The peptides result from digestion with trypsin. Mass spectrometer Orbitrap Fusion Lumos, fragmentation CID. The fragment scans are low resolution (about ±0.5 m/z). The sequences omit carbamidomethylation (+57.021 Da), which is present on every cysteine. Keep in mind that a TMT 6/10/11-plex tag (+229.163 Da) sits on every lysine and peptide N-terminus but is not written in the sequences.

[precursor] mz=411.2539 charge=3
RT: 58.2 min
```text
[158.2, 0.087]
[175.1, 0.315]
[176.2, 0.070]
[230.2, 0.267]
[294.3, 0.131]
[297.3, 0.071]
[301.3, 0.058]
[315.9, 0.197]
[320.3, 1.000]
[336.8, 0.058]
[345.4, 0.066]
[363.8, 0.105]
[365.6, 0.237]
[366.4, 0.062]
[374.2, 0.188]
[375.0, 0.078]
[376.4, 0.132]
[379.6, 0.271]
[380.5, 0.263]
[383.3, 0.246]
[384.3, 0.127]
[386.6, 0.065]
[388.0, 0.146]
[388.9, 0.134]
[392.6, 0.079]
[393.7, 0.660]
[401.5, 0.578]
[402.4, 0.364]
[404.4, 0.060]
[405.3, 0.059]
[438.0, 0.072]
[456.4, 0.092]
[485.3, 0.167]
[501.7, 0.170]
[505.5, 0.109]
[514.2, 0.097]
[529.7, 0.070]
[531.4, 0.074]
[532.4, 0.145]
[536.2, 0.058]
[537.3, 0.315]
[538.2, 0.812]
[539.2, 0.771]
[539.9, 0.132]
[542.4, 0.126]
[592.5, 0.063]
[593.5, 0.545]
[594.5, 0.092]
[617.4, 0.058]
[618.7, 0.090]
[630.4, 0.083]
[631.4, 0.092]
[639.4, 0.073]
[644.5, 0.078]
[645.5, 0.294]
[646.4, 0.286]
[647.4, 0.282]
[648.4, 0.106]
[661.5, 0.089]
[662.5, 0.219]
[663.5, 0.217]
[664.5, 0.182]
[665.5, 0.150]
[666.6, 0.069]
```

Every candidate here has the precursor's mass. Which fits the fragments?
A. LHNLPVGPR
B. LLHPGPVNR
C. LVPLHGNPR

B fits best. In terms of matched b and y ions, the counts are 6 for A, 13 for B and 4 for C.

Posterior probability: 99%
Interpreted peaks: 158.2 y1-NH3 | 175.1 y1 | 320.3 y6^2+ | 374.2 b5^2+ | 456.4 b2 | 485.3 y4 | 542.4 y5 | 593.5 b3 | 594.5 b3 M+1 | 639.4 y6